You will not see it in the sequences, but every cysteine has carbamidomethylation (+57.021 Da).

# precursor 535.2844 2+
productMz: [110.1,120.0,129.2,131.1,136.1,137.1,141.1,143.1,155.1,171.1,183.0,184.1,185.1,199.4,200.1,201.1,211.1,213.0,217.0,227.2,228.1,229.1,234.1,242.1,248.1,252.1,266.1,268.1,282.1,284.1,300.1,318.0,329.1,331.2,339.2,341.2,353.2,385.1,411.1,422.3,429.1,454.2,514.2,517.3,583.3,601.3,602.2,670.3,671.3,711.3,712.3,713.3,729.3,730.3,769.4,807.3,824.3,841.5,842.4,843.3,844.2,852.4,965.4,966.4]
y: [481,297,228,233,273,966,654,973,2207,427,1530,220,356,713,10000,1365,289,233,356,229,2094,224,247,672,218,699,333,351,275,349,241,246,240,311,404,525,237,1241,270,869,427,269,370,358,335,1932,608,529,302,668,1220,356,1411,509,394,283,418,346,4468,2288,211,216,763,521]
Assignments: y1-H2O+ (137.1), y1+ (155.1), a2+ (200.1), b2-NH3+ (211.1), b2+ (228.1), y2-H2O+ (266.1), y2+ (284.1), b3+ (341.2), y3+ (385.1), y4+ (514.2), y5-H2O+ (583.3), y5+ (601.3), y5+ iso1 (602.2), y6-H2O+ (711.3), y6-NH3+ (712.3), y6-NH3+ iso1 (713.3), y6+ (729.3), y6+ iso1 (730.3), b7-NH3+ (769.4), y7-H2O+ (824.3), y7+ (842.4), y7+ iso1 (843.3)
Match: NILQSETEK[Label:13C(6)15N(2)] - very strong, 99%
PTMs: a heavy SILAC label on K9 | Mass error: -0.0 ppm | Matched intensity: 64% | Bonds covered: 7 of 8 | Protein: Disks large-associated protein 5 (DLGAP5, Q15398) | Protein positions: 435-443 | Taxon: Homo sapiens | Measured neutral mass: 1068.554 Da

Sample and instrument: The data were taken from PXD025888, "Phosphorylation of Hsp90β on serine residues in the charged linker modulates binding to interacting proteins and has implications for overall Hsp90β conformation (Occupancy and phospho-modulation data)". Species of origin: Homo sapiens. For these measurements the instrument was Orbitrap Fusion. Low-resolution MS/MS; allow 0.5 m/z on fragment masses.